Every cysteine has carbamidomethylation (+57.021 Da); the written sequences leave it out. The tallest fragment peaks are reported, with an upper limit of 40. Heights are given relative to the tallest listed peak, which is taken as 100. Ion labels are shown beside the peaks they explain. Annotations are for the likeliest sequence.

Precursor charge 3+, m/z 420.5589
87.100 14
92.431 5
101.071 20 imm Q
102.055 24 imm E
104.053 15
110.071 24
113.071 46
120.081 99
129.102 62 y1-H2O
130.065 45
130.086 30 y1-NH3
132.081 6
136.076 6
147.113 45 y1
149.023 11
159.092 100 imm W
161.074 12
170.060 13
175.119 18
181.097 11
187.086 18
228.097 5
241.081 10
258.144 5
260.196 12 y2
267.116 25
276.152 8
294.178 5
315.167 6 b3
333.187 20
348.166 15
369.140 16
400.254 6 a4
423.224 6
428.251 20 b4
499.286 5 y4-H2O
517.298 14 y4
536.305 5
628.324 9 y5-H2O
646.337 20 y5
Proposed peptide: KADLWEEQLK
Estimated confidence: secure, 99%
Alternative assignments: none
Modified residues: none
Calculated monoisotopic mass: 1258.6558 Da
Mass error: -0.7 ppm
Intensity explained: 45%
Bond coverage: 6 of 9
Measured neutral mass: 1258.655 Da
Stretches of unproven order: K1-D3, E7-Q8

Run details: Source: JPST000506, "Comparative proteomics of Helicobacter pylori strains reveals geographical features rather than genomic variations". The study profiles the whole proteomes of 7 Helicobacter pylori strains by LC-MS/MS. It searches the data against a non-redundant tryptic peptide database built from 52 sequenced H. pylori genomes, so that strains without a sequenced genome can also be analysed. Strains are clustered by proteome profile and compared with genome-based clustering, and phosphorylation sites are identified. Sample conditions: organism: Helicobacter pylori. Digest: trypsin.